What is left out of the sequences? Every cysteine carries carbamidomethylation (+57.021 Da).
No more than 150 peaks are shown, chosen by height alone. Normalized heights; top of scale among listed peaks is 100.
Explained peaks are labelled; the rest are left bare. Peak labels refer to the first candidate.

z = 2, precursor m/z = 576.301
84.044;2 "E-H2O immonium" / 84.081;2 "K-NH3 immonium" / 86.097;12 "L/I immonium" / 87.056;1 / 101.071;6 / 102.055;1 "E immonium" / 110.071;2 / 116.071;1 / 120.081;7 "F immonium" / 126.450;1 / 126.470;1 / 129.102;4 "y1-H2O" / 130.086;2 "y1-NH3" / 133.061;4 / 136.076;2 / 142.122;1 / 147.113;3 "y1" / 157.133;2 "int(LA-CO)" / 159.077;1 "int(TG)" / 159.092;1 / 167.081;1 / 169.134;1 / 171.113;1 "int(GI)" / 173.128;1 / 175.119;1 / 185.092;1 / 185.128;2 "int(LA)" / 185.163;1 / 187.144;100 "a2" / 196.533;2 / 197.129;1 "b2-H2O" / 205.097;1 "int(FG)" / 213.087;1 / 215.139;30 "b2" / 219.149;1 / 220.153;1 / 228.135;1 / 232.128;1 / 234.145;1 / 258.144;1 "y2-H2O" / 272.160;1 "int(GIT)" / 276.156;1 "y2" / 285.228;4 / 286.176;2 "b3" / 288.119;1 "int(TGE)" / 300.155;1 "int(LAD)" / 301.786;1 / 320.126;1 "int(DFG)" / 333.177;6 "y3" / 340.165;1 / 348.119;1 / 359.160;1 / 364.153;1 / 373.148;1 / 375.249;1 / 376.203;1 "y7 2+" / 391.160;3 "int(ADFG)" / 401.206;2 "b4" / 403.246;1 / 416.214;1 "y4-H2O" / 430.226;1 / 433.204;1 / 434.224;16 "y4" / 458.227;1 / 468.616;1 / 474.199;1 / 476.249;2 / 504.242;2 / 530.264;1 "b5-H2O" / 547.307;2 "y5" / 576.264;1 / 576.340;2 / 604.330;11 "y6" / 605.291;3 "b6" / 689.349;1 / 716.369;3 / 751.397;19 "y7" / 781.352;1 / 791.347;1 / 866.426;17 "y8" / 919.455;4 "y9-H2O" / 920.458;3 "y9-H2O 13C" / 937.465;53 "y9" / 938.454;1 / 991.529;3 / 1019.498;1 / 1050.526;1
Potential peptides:
1) TLADFGITGEK (prob. 99%)
Calculated monoisotopic mass: 1150.5870 Da
Explained intensity: 85%
Bonds covered: 9 of 10
From protein: Probable electron transfer flavoprotein subunit beta (SMACR_04787, A0A8S9A5B2)
Taxon: Sordaria macrospora
Neutral mass: 1150.587 Da

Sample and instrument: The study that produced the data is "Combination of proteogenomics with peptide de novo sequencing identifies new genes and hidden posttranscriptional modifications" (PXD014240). In terms of species, the sample is from Sordaria macrospora. Protease for the digest: trypsin.